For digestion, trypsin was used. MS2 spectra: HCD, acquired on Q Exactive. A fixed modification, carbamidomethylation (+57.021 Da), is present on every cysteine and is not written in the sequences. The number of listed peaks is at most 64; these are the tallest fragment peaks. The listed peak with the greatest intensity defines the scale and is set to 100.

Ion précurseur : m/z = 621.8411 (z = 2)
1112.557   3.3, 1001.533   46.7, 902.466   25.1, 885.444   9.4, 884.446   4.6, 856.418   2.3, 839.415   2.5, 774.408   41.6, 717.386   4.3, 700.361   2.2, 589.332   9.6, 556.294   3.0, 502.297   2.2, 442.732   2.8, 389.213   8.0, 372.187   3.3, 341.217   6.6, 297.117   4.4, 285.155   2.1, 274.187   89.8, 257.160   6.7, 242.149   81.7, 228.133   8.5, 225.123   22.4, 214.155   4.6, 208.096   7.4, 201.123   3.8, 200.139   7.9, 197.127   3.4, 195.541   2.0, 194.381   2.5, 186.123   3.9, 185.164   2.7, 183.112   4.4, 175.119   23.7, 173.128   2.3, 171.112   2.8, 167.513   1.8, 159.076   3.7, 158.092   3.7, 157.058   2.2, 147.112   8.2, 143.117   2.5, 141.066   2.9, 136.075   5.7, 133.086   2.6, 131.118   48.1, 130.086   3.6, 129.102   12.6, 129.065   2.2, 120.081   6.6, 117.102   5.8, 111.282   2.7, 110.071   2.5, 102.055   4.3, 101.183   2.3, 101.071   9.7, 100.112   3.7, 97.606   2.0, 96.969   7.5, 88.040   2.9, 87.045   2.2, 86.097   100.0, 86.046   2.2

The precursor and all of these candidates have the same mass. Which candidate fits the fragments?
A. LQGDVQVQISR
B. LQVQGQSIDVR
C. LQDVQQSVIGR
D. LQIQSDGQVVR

LQVQGQSIDVR, choice B.

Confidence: secure
Fragment annotation: 86.10: imm(L/I), 88.04: imm(D), 101.07: imm(Q), 158.09: y_1-NH3, 173.13: internal SI-CO, 175.12: y_1, 183.11: internal SI-H2O, 200.14: internal QV-CO, 201.12: internal SI, 214.16: a_2, 225.12: b_2-NH3, 228.13: internal QV, 242.15: b_2, 257.16: y_2-NH3, 274.19: y_2, 285.16: internal VQG, 341.22: b_3, 372.19: y_3-NH3, 389.21: y_3, 442.73: y_8-H2O++, 502.30: y_4, 556.29: y_10-H2O++, 589.33: y_5, 700.36: y_6-NH3, 717.39: y_6, 774.41: y_7, 885.44: y_8-NH3, 902.47: y_8, 1001.53: y_9, 1112.56: y_10-NH3